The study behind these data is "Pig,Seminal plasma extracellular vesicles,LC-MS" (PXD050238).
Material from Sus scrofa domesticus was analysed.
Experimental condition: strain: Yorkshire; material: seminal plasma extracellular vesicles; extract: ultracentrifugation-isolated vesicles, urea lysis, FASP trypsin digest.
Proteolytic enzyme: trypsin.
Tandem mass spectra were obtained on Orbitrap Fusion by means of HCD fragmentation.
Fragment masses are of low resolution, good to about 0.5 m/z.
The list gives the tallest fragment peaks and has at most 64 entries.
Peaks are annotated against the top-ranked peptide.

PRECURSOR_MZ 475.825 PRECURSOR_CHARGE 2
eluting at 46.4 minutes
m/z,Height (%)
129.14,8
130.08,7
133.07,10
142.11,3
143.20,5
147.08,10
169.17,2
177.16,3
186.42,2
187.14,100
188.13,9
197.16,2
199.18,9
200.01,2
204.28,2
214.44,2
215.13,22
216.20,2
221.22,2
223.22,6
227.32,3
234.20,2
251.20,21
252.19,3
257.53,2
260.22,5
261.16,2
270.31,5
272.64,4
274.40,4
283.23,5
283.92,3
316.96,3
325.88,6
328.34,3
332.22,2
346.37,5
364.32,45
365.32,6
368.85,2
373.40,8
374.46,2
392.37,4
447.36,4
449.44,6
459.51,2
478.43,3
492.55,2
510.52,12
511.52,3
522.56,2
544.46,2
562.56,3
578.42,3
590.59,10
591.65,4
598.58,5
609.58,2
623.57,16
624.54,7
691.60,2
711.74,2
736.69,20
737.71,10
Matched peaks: 147.08 (y1); 260.22 (y2); 373.40 (y3); 510.52 (y4); 623.57 (y5); 736.69 (y6); 215.13 (b2); 328.34 (b3); 578.42 (b5); 691.60 (b6); 129.14 (y1-H2O); 187.14 (a2); 374.46 (y3 isotope); 511.52 (y4 isotope); 624.54 (y5 isotope); 737.71 (y6 isotope)
Peptide matches:
1. TLILHLLK - 99%
PTMs: none; Theoretical neutral mass: 949.6324 Da; Matched intensity: 49%; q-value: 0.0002